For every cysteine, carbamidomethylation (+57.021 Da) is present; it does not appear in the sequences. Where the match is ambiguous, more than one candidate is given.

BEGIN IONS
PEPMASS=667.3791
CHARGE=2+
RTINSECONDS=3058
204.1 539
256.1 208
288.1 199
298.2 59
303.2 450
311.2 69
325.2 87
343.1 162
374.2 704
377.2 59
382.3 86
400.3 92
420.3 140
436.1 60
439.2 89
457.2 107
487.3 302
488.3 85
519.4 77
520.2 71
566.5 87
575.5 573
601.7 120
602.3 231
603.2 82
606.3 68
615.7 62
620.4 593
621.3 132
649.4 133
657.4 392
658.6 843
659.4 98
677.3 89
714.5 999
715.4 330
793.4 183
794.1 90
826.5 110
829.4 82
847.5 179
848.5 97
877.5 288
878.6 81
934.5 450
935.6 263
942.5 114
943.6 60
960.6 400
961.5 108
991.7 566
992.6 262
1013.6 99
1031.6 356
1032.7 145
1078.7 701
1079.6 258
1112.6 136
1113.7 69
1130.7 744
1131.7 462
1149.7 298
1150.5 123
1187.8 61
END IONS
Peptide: ALASGGYGGLLAVGK
Confidence: high
Also possible: none close
Mods: none | Calculated mass: 1332.7402 Da | Error: +2.6 ppm | Cleavages seen: 12 of 14 | Neutral mass: 1332.744 Da | Order not shown by the fragments: A1-L2, G9-L10
Fragment assignments:
mz,ion
714.5,y8+
658.6,parent-H2O++
1130.7,b13+
374.2,y4+
1078.7,y12+
620.4,b7+
575.5,y13++
991.7,y11+
204.1,y2+
1131.7,b13+ isotope
303.2,y3+
934.5,y10+
960.6,b11+
657.4,y7+
1031.6,b12+
715.4,y8+ isotope
487.3,y5+
1149.7,y13+
877.5,y9+
935.6,y10+ isotope
992.6,y11+ isotope
1079.6,y12+ isotope
602.3,b7-H2O+
256.1,b3+
847.5,b10+
343.1,b4+
1032.7,b12+ isotope
1112.6,b13-H2O+
649.4,a8+
621.3,b7+ isotope
1150.5,y13+ isotope
942.5,b11-H2O+
961.5,b11+ isotope
457.2,b6+
1013.6,b12-H2O+
848.5,b10+ isotope
400.3,b5+
677.3,b8+
439.2,b6-H2O+
325.2,b4-H2O+
566.5,y13-H2O++
382.3,b5-H2O+
488.3,y5+ isotope
603.2,b7-H2O+ isotope
829.4,b10-H2O+
878.6,y9+ isotope
1113.7,b13-H2O+ isotope
1187.8,b14+
943.6,b11-H2O+ isotope

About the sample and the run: The biological source of the sample is Cutibacterium granulosum DSM 20700. The protein sample was treated with trypsin for digestion. Recorded with CID fragmentation (instrument: Orbitrap Fusion Lumos). Fragments were measured at unit resolution, so match them within 0.5 m/z.